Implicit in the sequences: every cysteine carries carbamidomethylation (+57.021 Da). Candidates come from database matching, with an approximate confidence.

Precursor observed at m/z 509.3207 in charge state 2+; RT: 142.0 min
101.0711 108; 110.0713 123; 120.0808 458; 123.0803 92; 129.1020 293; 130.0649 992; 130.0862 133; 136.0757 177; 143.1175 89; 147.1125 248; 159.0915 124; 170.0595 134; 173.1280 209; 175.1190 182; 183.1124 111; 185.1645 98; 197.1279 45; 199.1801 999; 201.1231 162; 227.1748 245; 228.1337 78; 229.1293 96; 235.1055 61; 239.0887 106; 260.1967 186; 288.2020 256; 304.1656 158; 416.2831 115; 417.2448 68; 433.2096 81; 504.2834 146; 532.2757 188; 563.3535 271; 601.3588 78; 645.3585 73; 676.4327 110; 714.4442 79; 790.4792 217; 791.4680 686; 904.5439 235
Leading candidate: ILN(+0.98)IFGVIK
Reliability: very high
Modifications: deamidation on N3
Formula: C50H84N10O12
Explained intensity: 51%
Source protein: Transferrin receptor protein 1 (TFRC, P02786)
Species: Homo sapiens
Measured neutral mass: 1016.627 Da
Residues whose order the peaks leave open: G6-V7
Explained peaks:
101.0711 108 [n/a]; 110.0713 123 [n/a]; 120.0808 458 [immonium F]; 123.0803 92 [n/a]; 129.1020 293 [y1-H2O]; 130.0649 992 [n/a]; 130.0862 133 [y1-NH3]; 136.0757 177 [n/a]; 143.1175 89 [n/a]; 147.1125 248 [y1]; 159.0915 124 [n/a]; 170.0595 134 [n/a]; 173.1280 209 [n/a]; 175.1190 182 [n/a]; 183.1124 111 [n/a]; 185.1645 98 [n/a]; 197.1279 45 [n/a]; 199.1801 999 [a2]; 201.1231 162 [n/a]; 227.1748 245 [b2]; 228.1337 78 [n/a]; 229.1293 96 [n/a]; 235.1055 61 [n/a]; 239.0887 106 [n/a]; 260.1967 186 [y2]; 288.2020 256 [n/a]; 304.1656 158 [int FGV]; 416.2831 115 [y4]; 417.2448 68 [n/a]; 433.2096 81 [int N(+0.98)IFG]; 504.2834 146 [n/a]; 532.2757 188 [n/a]; 563.3535 271 [y5]; 601.3588 78 [n/a]; 645.3585 73 [n/a]; 676.4327 110 [y6]; 714.4442 79 [n/a]; 790.4792 217 [n/a]; 791.4680 686 [y7]; 904.5439 235 [y8]

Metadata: Sample organism: Homo sapiens. Protein digestion was performed with trypsin. Fragmentation type: HCD.